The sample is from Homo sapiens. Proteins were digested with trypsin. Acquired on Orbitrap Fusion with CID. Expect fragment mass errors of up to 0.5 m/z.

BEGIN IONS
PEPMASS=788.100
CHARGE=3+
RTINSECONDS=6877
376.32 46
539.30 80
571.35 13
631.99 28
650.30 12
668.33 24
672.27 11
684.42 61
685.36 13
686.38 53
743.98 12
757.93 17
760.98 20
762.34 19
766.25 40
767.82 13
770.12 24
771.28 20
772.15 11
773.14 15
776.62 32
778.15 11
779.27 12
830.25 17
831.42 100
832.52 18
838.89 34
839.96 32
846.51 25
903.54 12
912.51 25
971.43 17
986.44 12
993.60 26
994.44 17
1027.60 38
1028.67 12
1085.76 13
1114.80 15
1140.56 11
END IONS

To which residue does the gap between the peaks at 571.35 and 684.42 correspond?
They sit 113.07 apart, and that matches leucine or isoleucine (L/I) (residue mass 113.08).

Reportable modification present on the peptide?
Yes, record a TMT 6/10/11-plex tag on the N-terminus, acetylation on K12 and a TMT 6/10/11-plex tag on K15.

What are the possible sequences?
(+229.16)-NQVIFPVSYNDK(+42.01)FYK(+229.16) (99%)

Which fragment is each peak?
376.32 = y1+ | 539.30 = y2+ | 686.38 = y3+ | 971.43 = y5+ | 766.25 = y10++ | 571.35 = b3+ | 684.42 = b4+ | 831.42 = b5+ | 1027.60 = b7+ | 838.89 = b12++ | 912.51 = b13++ | 903.54 = b13-H2O++ | 668.33 = y8++ or y3-H2O+ | 685.36 = b4+ M+1 | 832.52 = b5+ M+1 | 1028.67 = b7+ M+1

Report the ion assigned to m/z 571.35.
What appears at m/z 571.35 is b3+, namely the first 3 residues (NQV), charge 1+.

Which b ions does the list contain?
b3, b4, b5, b7, b12 and b13.